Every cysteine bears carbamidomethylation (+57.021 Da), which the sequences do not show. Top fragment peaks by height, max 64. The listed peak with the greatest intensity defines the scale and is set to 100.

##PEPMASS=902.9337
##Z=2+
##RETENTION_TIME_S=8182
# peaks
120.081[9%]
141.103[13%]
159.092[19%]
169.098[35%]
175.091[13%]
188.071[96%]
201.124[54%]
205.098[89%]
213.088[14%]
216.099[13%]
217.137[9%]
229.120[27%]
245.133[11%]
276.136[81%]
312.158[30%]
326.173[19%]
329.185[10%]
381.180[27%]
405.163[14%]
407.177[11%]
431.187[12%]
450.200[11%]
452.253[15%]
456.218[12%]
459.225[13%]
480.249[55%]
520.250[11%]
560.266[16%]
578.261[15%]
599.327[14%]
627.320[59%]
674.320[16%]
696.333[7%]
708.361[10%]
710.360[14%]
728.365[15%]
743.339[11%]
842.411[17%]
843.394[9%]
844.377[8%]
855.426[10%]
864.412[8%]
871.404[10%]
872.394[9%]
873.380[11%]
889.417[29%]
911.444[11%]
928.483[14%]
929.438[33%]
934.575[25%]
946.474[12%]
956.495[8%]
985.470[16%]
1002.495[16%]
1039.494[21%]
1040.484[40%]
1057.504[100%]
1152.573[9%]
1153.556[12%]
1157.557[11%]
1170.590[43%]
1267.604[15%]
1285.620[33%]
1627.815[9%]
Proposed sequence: DIPAPDVFTNSQIMAW 0.99
PTMs: none; Molecular formula: C82H121N19O25S; Theoretical neutral mass: 1803.8502 Da; Matched intensity: 42%; Bond coverage: 9 of 15; Protein: NAD-specific glutamate dehydrogenase (gluD, Q99VD0); Position in protein: 141-156; Specificity: one end was not made by the enzyme; Residues the ladder does not order: D1-I2, A4-V7, T9-S11
Assignments:
  120.081 imm F
  159.092 imm W
  201.124 a2
  205.098 y1
  229.120 b2
  276.136 y2
  312.158 PDV internal
  326.173 b3
  329.185 SQI internal
  381.180 PAPD internal
  407.177 y3
  450.200 FTNS internal
  459.225 PDVF internal
  480.249 PAPDV internal
  627.320 PAPDVF internal
  674.320 PDVFTN internal
  708.361 b7
  855.426 b8
  1157.557 b11
  1267.604 b12-H2O
  1285.620 b12

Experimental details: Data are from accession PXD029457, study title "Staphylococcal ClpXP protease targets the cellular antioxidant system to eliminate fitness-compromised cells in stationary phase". Organism of origin: Staphylococcus aureus. Proteins were cut into peptides with trypsin. Tandem mass spectra were obtained on Orbitrap Fusion Lumos.